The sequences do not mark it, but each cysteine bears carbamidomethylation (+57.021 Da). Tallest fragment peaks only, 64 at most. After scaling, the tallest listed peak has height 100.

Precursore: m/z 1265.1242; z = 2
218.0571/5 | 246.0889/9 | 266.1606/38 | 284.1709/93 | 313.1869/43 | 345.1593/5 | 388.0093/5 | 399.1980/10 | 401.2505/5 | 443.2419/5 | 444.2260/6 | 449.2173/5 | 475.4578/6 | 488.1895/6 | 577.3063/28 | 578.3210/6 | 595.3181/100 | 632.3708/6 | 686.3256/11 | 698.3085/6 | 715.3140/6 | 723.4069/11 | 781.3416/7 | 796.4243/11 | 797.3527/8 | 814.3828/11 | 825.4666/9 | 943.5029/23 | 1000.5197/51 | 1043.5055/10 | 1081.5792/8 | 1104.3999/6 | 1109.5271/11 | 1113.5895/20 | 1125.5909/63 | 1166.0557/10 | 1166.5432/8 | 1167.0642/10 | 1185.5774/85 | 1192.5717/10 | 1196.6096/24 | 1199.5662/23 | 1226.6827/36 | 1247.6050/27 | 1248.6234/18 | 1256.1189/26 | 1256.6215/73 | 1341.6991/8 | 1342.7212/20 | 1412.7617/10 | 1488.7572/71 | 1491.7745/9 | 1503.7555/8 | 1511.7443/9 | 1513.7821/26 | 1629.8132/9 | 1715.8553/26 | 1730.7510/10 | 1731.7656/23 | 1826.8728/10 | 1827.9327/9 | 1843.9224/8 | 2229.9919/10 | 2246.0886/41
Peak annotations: 284.1709 is y2, 399.1980 is y3, 595.3181 is y5, 723.4069 is y6, 943.5029 is y8, 1000.5197 is y9, 1113.5895 is y10, 1226.6827 is y11, 1341.6991 is y12, 1412.7617 is y13, 1513.7821 is y14, 1715.8553 is y16, 1843.9224 is y17, 1043.5055 is y19++, 1166.0557 is y21++, 313.1869 is b3, 444.2260 is b4, 686.3256 is b6, 814.3828 is b7, 2246.0886 is b21, 266.1606 is y2-H2O, 577.3063 is y5-H2O, 1826.8728 is y17-NH3, 797.3527 is b7-NH3, 1256.1189 is precursor-H2O++, 1256.6215 is precursor-NH3++, 246.0889 is internal NM, 345.1593 is internal VNM, 488.1895 is internal NMNQ
Shortlist:
1. VVNMNQQSDTADLLGGYKPVDHK 99%
PTMs: none; Chemical formula: C108H173N31O37S; Bonds covered: 16 of 22; Protein: Midasin (MDN1, Q9NU22); Protein positions: 700-722; Organism: Homo sapiens

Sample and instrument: The sample comes from Homo sapiens. Experimental condition: strain: K562; treatment: none (nuclear proteome); extract: nuclear extract, FASP digest; method: label-free, SAX fractionation; fraction: SAX pH 8. Peptides were produced with trypsin as the protease. Acquired with HCD fragmentation.